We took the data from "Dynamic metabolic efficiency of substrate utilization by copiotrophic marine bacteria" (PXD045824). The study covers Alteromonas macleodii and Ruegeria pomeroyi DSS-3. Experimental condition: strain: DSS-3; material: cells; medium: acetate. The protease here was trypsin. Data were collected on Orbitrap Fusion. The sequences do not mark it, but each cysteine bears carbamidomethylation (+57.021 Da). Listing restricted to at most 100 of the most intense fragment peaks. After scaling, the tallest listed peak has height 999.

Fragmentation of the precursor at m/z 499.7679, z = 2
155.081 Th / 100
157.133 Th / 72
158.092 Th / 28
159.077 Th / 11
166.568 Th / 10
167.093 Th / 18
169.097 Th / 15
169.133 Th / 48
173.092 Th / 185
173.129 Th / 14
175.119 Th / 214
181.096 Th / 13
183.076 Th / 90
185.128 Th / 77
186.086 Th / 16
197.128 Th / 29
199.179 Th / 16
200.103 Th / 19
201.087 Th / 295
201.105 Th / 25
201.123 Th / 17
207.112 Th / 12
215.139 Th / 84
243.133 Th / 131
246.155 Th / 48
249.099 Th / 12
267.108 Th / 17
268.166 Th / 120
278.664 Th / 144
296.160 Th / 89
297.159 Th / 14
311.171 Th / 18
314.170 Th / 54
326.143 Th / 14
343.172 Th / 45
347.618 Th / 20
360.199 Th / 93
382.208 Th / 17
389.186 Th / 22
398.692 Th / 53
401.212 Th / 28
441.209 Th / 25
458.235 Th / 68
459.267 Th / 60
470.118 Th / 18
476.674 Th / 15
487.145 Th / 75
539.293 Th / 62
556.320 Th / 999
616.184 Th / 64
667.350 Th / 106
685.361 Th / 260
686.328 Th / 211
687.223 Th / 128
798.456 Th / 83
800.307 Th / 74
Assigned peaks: y1 +R (175.119), y2 +A (246.155), y3 +N (360.199), y4 +V (459.267), y5 +P (556.320), y5 2+ (278.664), y6 +E (685.361), b2 +EA (201.087), b3 +I (314.170), y1-NH3 (158.092), y3-NH3 (343.172), y5-NH3 (539.293), y6-H2O (667.350), b2-H2O (183.076), b3-H2O (296.160), a2 (173.092), internal AI-CO (157.133), internal PV-CO (169.133), internal AI (185.128), internal NA (186.086), internal PV (197.128), internal IE-CO (215.139), internal IE (243.133), internal PVN (311.171), internal PVNA (382.208)
Candidates, best first:
1. EAIEPVNAR - 99%
Modified residues: none; Chemical formula: C42H71N13O15; Matched intensity: 71%; Bonds covered: 7 of 8; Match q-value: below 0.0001; Protein's organism: Ruegeria pomeroyi; Precursor neutral mass: 997.521 Da; Stretches of unproven order: E1-A2